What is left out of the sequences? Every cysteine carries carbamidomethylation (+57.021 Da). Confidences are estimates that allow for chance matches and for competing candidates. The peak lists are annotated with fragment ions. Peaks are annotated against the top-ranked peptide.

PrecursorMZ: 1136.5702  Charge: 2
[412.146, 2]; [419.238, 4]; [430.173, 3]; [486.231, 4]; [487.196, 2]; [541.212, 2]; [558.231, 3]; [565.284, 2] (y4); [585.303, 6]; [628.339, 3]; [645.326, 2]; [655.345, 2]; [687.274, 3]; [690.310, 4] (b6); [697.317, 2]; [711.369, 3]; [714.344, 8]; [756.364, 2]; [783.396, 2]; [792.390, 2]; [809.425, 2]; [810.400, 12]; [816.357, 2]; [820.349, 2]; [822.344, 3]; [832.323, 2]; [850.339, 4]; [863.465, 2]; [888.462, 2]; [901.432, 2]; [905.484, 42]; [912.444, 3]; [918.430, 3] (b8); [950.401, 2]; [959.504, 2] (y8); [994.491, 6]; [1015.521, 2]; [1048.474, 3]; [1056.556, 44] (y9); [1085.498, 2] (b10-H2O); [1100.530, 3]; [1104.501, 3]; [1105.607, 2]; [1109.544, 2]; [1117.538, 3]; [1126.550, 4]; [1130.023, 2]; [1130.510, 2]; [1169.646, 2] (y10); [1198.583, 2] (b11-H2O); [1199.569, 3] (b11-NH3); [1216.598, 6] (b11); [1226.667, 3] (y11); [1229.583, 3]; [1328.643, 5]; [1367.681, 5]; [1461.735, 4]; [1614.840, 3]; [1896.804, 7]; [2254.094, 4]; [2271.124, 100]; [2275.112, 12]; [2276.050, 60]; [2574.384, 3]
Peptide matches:
1) SISLECEVQGIPPPTVTWMK: 90%
Modified residues: only the fixed ones
Elemental formula: C101H162N24O31S2
Intensity explained: 16%
Bonds covered: 7 of 19
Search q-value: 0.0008
Measured neutral mass: 2271.126 Da
Residues whose order the peaks leave open: S1-C6, E7-V8, P13-V16, T17-K20

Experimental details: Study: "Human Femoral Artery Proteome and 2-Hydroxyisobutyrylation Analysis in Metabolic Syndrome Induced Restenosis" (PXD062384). The sample material stems from Homo sapiens. The proteins underwent trypsin digestion. Spectrometer: timsTOF Pro. Fragment peaks have been charge-reduced to 1+ wherever their charge could be determined.